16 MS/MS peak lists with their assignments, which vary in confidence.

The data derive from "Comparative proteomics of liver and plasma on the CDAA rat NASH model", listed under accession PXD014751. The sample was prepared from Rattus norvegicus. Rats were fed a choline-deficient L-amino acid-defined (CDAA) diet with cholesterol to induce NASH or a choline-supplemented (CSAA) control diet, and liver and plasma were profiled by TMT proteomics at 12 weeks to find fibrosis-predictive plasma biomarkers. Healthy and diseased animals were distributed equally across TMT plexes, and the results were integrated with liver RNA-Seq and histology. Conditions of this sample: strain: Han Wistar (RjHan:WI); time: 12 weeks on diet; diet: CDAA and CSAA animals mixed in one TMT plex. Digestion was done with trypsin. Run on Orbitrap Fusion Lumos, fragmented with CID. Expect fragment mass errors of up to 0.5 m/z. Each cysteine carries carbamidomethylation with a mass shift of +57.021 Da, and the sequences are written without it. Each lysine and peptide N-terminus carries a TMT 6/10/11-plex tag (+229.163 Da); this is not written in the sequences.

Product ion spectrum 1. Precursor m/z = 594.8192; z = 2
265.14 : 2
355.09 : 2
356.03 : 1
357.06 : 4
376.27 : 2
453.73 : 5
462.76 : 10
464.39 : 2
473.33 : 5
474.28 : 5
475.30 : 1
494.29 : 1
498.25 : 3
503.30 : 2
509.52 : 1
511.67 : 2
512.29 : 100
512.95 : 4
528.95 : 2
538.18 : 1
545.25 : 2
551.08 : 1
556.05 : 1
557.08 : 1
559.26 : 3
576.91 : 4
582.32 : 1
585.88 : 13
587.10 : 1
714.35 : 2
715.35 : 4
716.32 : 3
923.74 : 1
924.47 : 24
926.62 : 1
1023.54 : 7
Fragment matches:
y2 +VF: 265.14
b6: 924.47
b7 +V: 1023.54
prec-H2O++: 585.88
Candidate: LTYSTEVF (leaning)
Observed mass: 1187.624 Da

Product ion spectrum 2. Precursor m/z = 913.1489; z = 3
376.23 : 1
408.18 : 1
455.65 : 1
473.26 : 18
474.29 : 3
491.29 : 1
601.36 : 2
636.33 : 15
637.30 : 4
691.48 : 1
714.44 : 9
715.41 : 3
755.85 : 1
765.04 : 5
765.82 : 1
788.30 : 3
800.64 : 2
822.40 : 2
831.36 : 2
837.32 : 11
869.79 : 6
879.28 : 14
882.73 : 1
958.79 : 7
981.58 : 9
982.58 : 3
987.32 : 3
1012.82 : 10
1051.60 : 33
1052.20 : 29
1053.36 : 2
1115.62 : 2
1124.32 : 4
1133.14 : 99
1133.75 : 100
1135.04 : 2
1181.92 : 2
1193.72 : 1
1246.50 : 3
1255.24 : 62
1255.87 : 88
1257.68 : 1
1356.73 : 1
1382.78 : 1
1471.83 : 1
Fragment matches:
y3 +FPL: 376.23
y4 +P: 473.26
y5 +Y: 636.33
y7 +GE: 822.40
y13++: 879.28
y16++ +PVA: 1012.82
b3 +EEI: 601.36
b4 +I: 714.44
b7 +PVA: 981.58
b10 +PDY: 1356.73
b11 +D: 1471.83
b13++ +KS: 958.79
b14++ +G: 987.32
b15++ +E: 1051.60
b16++ +Y: 1133.14
b18++ +PF: 1255.24
b16-H2O++: 1124.32
y4 iso1: 474.29
y5 iso1: 637.30
b4 iso1: 715.41
b7 iso1: 982.58
Candidate: EEIIPVAPDYDKSGEYPFPL (confident)
Error: -2.0 ppm
Backbone bonds with an ion: 11 of 19
Organism: Rattus norvegicus
Observed mass: 2736.425 Da
Order taken from the database: E1-I3, P5-A7, P8-Y10, K12-S13, P19-L20

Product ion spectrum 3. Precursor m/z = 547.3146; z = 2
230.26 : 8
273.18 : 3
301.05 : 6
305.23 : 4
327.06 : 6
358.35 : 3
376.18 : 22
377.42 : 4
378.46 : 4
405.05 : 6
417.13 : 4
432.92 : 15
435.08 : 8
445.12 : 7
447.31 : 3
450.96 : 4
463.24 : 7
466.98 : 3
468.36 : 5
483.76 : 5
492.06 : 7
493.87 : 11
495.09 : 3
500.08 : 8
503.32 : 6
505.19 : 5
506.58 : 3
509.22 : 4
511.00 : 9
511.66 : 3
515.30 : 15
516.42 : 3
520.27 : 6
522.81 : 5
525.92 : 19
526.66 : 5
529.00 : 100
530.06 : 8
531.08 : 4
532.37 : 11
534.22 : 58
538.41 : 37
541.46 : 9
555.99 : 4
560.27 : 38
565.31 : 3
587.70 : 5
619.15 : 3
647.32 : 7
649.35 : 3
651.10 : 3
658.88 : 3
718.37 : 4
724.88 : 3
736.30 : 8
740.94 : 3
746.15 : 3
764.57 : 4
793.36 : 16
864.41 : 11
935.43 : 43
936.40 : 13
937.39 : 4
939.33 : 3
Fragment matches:
y1 +K: 376.18
y2 +A: 447.31
y3 +S: 534.22
y4 +D: 649.35
y5 +S: 736.30
y6 +G: 793.36
b1 +A: 301.05
b3 +GS: 445.12
b4 +D: 560.27
b5 +S: 647.32
a1: 273.18
a3: 417.13
prec-H2O++: 538.41
Candidate: AGSDSAK (confident)
Error: -3.1 ppm
Backbone bonds with an ion: 6 of 6
Organism: Rattus norvegicus
Observed mass: 1092.615 Da
Order taken from the database: none

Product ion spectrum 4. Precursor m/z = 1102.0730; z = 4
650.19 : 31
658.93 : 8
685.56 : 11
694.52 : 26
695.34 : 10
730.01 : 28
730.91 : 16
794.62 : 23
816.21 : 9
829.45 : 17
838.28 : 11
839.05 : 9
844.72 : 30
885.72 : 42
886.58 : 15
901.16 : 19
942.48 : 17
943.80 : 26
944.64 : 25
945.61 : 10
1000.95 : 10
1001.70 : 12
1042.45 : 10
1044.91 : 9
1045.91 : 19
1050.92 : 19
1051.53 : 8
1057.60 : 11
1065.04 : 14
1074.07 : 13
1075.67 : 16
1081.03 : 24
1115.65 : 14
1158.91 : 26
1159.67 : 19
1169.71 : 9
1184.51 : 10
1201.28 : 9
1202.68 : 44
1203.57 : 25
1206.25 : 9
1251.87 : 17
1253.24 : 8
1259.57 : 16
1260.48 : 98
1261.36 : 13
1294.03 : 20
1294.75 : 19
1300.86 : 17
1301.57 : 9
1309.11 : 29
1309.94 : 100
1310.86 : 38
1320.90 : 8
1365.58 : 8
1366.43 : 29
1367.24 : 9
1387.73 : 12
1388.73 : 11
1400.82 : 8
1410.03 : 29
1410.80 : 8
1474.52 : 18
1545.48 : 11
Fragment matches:
y13++: 901.16
y20++: 1259.57
y21++ +V: 1309.11
y33+++: 1260.48
b7: 829.45
b8 +L: 942.48
b24++: 1253.24
b13 or b27++: 1387.73
Candidate: TGPAATTLSDTAAAESLVDSSEVTVIGFFKDAGSDSAK at M+1 (fairly confident)
Backbone bonds with an ion: 7 of 37
Organism: Rattus norvegicus
Observed mass: 4404.263 Da (M+1 peak)
Order taken from the database: T1-A5, S9-L17, D19-T24, I26-K38

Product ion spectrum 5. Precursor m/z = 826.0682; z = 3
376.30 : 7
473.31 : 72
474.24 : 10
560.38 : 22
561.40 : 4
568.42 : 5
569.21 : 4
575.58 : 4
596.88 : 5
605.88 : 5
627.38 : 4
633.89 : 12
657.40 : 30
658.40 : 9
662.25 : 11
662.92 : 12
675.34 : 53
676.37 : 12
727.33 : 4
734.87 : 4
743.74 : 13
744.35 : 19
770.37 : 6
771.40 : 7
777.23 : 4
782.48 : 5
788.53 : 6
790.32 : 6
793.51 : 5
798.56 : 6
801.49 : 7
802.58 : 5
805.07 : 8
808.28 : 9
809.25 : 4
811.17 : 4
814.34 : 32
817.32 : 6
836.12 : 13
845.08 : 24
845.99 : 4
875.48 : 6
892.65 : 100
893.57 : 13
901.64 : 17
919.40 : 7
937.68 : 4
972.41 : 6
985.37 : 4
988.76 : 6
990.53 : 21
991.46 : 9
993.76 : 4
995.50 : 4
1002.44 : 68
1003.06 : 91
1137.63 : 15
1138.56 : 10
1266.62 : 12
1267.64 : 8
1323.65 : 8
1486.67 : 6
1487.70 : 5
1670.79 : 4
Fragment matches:
y1 +K: 376.30
y2 +P: 473.31
y3 +S: 560.38
y4 +D: 675.34
y5 +I: 788.53
y6 +S: 875.48
y9++ +GYD: 605.88
b3 +SYF: 627.38
b4 +Y: 790.32
b5 +E: 919.40
b7 +AF: 1137.63
b8 +E: 1266.62
b8++: 633.89
b9 +G: 1323.65
b9++: 662.25
b11++ +YD: 801.49
b12++ +S: 845.08
b13++ +I: 901.64
b15++ +DS: 1002.44
y4-H2O: 657.40
y8-H2O++: 568.42
y9-H2O++: 596.88
b12-H2O: 1670.79
b12-H2O++: 836.12
b13-H2O++: 892.65
y11++ or b10++: 743.74
y7 or b6: 990.53
y2 iso1: 474.24
y3 iso1: 561.40
y4 iso1: 676.37
b7 iso1: 1138.56
b8 iso1: 1267.64
Candidate: SYFYEAFEGYDSIDSPK (confident)
Error: -2.4 ppm
Backbone bonds with an ion: 12 of 16
Observed mass: 2475.183 Da
Order taken from the database: S1-F3, A6-F7, Y10-D11

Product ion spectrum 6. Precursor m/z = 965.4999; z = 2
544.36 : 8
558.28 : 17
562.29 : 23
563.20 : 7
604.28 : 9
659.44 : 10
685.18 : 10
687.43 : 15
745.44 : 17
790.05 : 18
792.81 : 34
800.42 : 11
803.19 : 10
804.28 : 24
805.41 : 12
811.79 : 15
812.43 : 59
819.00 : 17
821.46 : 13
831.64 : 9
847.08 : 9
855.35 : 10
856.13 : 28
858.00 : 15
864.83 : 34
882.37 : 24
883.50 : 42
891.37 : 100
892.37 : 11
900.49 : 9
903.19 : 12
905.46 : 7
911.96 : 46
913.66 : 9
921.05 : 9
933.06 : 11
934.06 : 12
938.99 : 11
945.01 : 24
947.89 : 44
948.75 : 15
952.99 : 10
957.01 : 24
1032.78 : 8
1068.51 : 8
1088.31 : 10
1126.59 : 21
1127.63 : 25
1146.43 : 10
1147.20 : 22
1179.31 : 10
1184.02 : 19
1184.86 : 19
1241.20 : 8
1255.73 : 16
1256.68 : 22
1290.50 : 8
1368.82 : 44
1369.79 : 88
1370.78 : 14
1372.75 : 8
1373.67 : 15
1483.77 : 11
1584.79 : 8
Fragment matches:
y6: 562.29
y8 +EI: 804.28
y11 +DQV: 1146.43
y13 +PE: 1372.75
b3 +LSQ: 558.28
b8: 1126.59
b9 +E: 1255.73
b10 +I: 1368.82
y6-H2O: 544.36
y14-NH3: 1483.77
b6-NH3: 882.37
y6 iso1: 563.20
y8 iso1: 805.41
Candidate: LSQPEDQVEINTGSAL (tentative)
Observed mass: 1928.985 Da

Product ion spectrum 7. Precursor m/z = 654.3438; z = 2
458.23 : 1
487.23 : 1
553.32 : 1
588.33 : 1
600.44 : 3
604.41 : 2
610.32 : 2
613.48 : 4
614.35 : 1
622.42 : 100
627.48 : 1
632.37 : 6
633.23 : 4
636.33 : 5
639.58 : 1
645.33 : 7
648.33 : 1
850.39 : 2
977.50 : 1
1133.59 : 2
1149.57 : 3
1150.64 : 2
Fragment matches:
y4: 458.23
b9: 1133.59
prec-H2O++: 645.33
Candidate: TTGIM(+15.99)TPGER (leaning)
Observed mass: 1306.673 Da

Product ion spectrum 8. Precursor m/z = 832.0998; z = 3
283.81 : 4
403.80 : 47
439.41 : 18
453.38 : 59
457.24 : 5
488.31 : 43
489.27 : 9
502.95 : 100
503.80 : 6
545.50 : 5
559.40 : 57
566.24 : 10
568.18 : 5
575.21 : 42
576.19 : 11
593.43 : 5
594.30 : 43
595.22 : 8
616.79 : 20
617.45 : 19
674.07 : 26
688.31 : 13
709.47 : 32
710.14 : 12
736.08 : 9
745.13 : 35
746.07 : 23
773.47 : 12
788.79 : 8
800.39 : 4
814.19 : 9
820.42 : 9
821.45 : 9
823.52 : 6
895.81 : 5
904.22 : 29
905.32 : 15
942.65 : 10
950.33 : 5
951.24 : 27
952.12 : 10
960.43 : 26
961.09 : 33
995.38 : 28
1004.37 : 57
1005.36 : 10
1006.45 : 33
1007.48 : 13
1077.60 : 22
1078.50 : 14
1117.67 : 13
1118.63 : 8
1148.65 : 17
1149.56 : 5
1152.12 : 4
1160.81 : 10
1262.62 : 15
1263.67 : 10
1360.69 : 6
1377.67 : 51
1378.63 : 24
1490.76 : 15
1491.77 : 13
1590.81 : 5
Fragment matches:
y4: 488.31
y5 +S: 575.21
y6 +I: 688.31
y9 +GNF: 1006.45
y10 +A: 1077.60
y11 +A: 1148.65
y12 +N: 1262.62
y13 +N(+0.98): 1377.67
y14 +I: 1490.76
y18++: 951.24
b3 +VAG: 457.24
b4 +H: 594.30
b6++ +PD: 403.80
b7++ +V: 453.38
b8++ +V: 502.95
b9 +I: 1117.67
b9++: 559.40
b10++ +N(+0.98): 616.79
b11++ +N: 674.07
b12++ +A: 709.47
b13++ +A: 745.13
b14++ +G: 773.47
b16++ +NF: 904.22
b17++ +I: 960.43
b21++: 1160.81
y13-NH3: 1360.69
b3-H2O: 439.41
b13-H2O++: 736.08
b15-H2O++: 821.45
b18++ or b8: 1004.37
y4 iso1: 489.27
y5 iso1: 576.19
b4 iso1: 595.22
y9 iso1: 1007.48
y10 iso1: 1078.50
b9 iso1: 1118.63
y11 iso1: 1149.56
y12 iso1: 1263.67
y13 iso1: 1378.63
y14 iso1: 1491.77
Candidate: VAGHPDVVIN(+0.98)NAAGNFISPSER (leaning); or VAGHPDVVINN(+0.98)AAGNFISPSER (doubtful)
Organism: Rattus norvegicus
Observed mass: 2493.278 Da

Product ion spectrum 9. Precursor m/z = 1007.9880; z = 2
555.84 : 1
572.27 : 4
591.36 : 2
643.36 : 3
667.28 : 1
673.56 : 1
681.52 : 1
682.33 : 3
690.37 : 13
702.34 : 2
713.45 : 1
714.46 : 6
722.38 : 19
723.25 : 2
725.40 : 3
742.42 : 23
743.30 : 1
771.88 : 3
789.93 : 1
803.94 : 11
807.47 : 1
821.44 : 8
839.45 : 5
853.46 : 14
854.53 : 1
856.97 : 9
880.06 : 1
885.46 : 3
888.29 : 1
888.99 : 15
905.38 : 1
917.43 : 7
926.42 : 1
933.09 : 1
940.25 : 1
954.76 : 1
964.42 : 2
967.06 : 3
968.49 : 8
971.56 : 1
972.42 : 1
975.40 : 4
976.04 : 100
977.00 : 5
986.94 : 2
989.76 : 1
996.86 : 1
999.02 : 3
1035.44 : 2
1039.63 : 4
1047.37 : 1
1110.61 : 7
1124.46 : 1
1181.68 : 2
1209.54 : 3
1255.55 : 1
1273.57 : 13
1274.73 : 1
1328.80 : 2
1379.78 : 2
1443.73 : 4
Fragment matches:
y12: 1273.57
b4: 643.36
b5 +V: 742.42
b6 +P: 839.45
b7 +E: 968.49
b8 +A: 1039.63
b9 +A: 1110.61
b10 +A: 1181.68
b12++ +M(+15.99)D: 722.38
b13++ +Y: 803.94
b14++ +V: 853.46
b15++ +A: 888.99
b16++ +G: 917.43
b5-NH3: 725.40
b6-H2O: 821.44
a5: 714.46
prec-H2O++: 999.02
b5 iso1: 743.30
y12 iso1: 1274.73
Candidate: RGEAVPEAAAM(+15.99)DYVAGY (confident)
Error: -2.7 ppm
Backbone bonds with an ion: 12 of 16
Organism: Rattus norvegicus
Observed mass: 2013.961 Da
Order taken from the database: R1-A4, M11-D12

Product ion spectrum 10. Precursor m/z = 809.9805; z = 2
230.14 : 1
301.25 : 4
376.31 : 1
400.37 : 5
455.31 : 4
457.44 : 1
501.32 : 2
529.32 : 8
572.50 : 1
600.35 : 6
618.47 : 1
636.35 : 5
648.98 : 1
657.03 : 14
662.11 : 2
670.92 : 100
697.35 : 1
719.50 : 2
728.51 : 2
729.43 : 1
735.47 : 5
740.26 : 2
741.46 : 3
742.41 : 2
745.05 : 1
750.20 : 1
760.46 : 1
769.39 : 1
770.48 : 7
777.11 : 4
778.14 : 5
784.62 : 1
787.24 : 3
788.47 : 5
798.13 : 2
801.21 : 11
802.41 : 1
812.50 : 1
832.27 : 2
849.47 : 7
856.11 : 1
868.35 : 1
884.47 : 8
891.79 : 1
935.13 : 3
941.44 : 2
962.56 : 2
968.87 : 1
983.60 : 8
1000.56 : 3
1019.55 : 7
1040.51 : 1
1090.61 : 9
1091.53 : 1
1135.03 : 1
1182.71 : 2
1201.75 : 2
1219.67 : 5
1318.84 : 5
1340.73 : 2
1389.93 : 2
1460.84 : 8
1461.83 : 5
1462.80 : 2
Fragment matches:
y3 +KPY: 636.35
y4 +V: 735.47
y5 +N: 849.47
y7 +GL: 1019.55
y8 +A: 1090.61
y9 +E: 1219.67
y10 +V: 1318.84
b1 +A: 301.25
b2 +V: 400.37
b3 +E: 529.32
b4 +A: 600.35
b6 +GL: 770.48
b7 +N: 884.47
b8 +V: 983.60
b9++ +K: 670.92
b10++ +P: 719.50
prec-H2O++: 801.21
y8 iso1: 1091.53
Candidate: AVEAGLNVKPY (confident)
Error: -1.9 ppm
Backbone bonds with an ion: 9 of 10
Organism: Rattus norvegicus
Observed mass: 1617.946 Da
Order taken from the database: G5-L6

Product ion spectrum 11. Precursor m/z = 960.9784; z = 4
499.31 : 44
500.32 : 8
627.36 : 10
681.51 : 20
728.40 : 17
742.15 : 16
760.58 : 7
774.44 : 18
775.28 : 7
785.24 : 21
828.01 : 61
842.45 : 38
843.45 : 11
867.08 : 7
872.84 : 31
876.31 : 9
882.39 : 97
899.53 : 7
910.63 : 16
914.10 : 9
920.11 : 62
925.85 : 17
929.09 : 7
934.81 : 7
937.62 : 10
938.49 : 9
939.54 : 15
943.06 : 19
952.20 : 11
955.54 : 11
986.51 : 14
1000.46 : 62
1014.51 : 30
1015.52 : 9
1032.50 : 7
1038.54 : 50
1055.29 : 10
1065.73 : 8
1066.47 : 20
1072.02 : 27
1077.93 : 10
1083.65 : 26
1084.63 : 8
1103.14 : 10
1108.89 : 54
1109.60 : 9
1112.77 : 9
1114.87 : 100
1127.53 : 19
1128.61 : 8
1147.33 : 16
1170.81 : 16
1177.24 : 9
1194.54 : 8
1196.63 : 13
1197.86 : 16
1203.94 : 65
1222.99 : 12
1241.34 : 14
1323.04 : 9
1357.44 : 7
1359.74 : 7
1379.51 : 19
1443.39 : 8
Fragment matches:
y5: 499.31
y6 +Q: 627.36
y7 +T: 728.40
y8 +N: 842.45
y9 +L: 955.54
y10 +Q: 1083.65
y12 +YL: 1359.74
y16++: 934.81
y20++: 1147.33
y23++ +PHW: 1357.44
y24+++ +L: 943.06
b7: 899.53
b8 +D: 1014.51
b9 +L: 1127.53
b11++ +PH: 681.51
b12++ +W: 774.44
b15++ +PVL: 929.09
b17++ +DH: 1055.29
b18++ +D: 1112.77
b19++ +E: 1177.24
b20++ +Q: 1241.34
b20+++: 828.01
b22++ +YL: 1379.51
b22+++: 920.11
b23++ +Q: 1443.39
b24+++ +L: 1000.46
b25+++ +N: 1038.54
b27+++ +TQ: 1114.87
b30+++ +PAV: 1203.94
b9-H2O: 1109.60
y22+++ or b14++: 872.84
b21+++ or b7-NH3: 882.39
b16++ or a8: 986.51
y31+++ or b29+++: 1170.81
y11 or a10: 1196.63
y5 iso1: 500.32
y8 iso1: 843.45
b8 iso1: 1015.52
y10 iso1: 1084.63
b9 iso1: 1128.61
Candidate: TGNPNGEDLPHWPVLDHDEQYLQLNTQPAVGR at M+1 (confident)
Backbone bonds with an ion: 18 of 31
Observed mass: 3839.884 Da (M+1 peak)
Order taken from the database: T1-E7, P10-H11, P13-L15, Y21-L22, P28-V30, G31-R32

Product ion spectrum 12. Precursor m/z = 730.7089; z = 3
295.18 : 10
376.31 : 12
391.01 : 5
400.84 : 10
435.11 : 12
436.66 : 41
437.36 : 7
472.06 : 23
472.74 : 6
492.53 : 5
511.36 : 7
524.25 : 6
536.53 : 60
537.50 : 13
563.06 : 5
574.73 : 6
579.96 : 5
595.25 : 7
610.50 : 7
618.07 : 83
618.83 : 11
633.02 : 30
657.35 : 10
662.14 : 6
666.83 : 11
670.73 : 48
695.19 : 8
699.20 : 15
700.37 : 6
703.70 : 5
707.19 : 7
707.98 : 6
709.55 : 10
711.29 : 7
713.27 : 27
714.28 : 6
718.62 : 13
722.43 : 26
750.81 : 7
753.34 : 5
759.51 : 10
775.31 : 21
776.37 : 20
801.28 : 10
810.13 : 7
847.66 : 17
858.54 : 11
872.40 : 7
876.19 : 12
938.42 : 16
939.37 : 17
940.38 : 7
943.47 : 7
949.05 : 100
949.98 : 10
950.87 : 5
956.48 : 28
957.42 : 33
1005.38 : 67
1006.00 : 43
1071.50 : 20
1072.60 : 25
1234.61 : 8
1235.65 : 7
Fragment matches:
y2 +LY: 295.18
y8: 956.48
b8: 1071.50
b8++: 536.53
b9 +Y: 1234.61
b9++: 618.07
b10++ +P: 666.83
b12++ +SV: 759.51
b13++ +T: 810.13
b16++ +NYL: 1005.38
b10-H2O++: 657.35
y8-NH3 or b15-H2O++: 939.37
b9 iso1: 1235.65
Candidate: QIDTLAAEYPSVTNYLY (tentative)
Observed mass: 2189.105 Da

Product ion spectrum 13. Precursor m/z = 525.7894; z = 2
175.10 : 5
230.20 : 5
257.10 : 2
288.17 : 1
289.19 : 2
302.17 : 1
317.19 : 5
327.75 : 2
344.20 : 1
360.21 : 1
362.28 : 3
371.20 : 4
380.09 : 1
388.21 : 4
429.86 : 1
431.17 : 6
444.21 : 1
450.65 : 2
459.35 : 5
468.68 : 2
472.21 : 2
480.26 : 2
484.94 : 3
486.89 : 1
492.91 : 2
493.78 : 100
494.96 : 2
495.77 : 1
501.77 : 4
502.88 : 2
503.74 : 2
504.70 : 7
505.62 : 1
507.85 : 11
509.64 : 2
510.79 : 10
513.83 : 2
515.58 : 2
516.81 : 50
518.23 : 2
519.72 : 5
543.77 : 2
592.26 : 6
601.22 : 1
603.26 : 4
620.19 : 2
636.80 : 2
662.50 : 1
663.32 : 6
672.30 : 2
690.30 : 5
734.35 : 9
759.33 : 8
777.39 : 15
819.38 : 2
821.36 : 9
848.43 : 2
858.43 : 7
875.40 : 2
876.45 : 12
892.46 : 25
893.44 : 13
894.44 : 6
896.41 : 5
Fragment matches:
y1 +R: 175.10
y6: 592.26
y7 +A: 663.32
y8 +A: 734.35
b1 +S: 317.19
b2 +A: 388.21
b3 +A: 459.35
b5 +GS: 603.26
b6 +S: 690.30
b7 +S: 777.39
b8 +V: 876.45
b2-NH3: 371.20
b6-H2O: 672.30
b7-H2O: 759.33
b8-H2O: 858.43
a8: 848.43
prec-H2O++: 516.81
Candidate: SAAGSSSVR (confident)
Error: -2.5 ppm
Backbone bonds with an ion: 7 of 8
Organism: Rattus norvegicus
Observed mass: 1049.564 Da
Order taken from the database: G4-S5

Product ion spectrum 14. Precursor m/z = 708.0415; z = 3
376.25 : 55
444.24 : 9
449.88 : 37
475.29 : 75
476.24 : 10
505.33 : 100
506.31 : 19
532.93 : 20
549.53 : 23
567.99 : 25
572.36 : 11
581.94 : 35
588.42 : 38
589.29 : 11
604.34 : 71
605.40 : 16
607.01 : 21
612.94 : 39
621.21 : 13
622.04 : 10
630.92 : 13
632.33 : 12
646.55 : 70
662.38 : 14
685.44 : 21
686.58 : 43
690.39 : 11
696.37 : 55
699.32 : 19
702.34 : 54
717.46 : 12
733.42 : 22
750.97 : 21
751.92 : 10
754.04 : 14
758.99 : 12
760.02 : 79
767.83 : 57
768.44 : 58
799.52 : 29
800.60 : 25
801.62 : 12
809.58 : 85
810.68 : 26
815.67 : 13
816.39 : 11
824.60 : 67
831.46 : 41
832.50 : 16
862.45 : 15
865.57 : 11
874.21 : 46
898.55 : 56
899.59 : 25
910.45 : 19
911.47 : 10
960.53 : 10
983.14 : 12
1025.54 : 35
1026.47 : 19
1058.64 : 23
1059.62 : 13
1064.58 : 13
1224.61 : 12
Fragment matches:
y1 +K: 376.25
y2 +E: 505.33
y3 +V: 604.34
y4 +E: 733.42
y5 +E: 862.45
y6++ +S: 475.29
y7 +N(+0.98): 1064.58
y7++: 532.93
y8 +C: 1224.61
y8++: 612.94
y9++ +V: 662.38
b2 +TI: 444.24
b3 +Q: 572.36
b4 +L: 685.44
b5 +N: 799.52
b6 +V: 898.55
b7 +C: 1058.64
b9++ +N(+0.98)S: 630.92
b11++ +EE: 760.02
b12++ +V: 809.58
b13++ +E: 874.21
b10-H2O++: 686.58
b11-H2O++: 750.97
prec-H2O+++: 702.34
y2 iso1: 506.31
y3 iso1: 605.40
b6 iso1: 899.59
b7 iso1: 1059.62
Candidate: TIQLNVCN(+0.98)SEEVEK (confident)
Error: -0.1 ppm
Backbone bonds with an ion: 12 of 13
Organism: Rattus norvegicus
Observed mass: 2121.103 Da
Order taken from the database: T1-I2

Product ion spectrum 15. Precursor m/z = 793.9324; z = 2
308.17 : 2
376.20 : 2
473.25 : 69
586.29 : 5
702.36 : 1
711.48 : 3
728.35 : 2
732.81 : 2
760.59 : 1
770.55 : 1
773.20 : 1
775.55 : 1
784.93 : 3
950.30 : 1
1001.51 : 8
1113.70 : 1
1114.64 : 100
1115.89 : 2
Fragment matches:
y3 +PLF: 376.20
y4 +P: 473.25
y5 +I: 586.29
b4: 702.36
b7 +VSI: 1001.51
b8 +I: 1114.64
prec-H2O++: 784.93
Candidate: NNEDVSIIPPLF (fairly confident)
Error: -3.3 ppm
Backbone bonds with an ion: 4 of 11
Organism: Rattus norvegicus
Observed mass: 1585.850 Da
Order taken from the database: N1-D4, V5-I7, P10-F12

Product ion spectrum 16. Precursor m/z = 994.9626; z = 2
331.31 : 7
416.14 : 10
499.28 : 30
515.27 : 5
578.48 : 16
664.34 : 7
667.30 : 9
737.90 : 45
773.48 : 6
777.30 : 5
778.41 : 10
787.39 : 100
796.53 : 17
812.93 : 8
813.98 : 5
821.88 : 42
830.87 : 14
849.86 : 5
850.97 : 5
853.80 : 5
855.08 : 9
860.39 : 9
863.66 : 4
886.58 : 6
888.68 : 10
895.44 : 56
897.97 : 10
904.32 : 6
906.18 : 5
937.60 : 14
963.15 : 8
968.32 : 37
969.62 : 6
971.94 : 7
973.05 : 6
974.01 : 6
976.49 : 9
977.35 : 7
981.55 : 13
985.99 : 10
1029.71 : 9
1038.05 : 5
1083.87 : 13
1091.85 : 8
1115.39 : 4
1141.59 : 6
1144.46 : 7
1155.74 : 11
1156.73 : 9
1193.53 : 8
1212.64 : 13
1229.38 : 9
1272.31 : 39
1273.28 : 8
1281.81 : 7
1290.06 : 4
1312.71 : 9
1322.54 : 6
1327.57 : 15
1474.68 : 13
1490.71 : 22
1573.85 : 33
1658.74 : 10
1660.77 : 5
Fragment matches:
y3 +SFY: 416.14
y4 +V: 515.27
y6 +DF: 777.30
y10: 1193.53
y11 +E: 1322.54
y13 +PA: 1490.71
y15 +PA: 1658.74
b1 +T: 331.31
b3 +PA: 499.28
b5 +PA: 667.30
b6 +E: 796.53
b8 +GQ: 981.55
b9 +C: 1141.59
b10 +A: 1212.64
b11 +D: 1327.57
b12 +F: 1474.68
b13 +V: 1573.85
b14 +S: 1660.77
b4-H2O: 578.48
b6-H2O: 778.41
prec-H2O++: 985.99
Candidate: TPAPAEGQCADFVSFY (confident)
Error: -4.1 ppm
Backbone bonds with an ion: 11 of 15
Organism: Rattus norvegicus
Observed mass: 1987.911 Da
Order taken from the database: P2-A3, P4-A5, G7-Q8, F15-Y16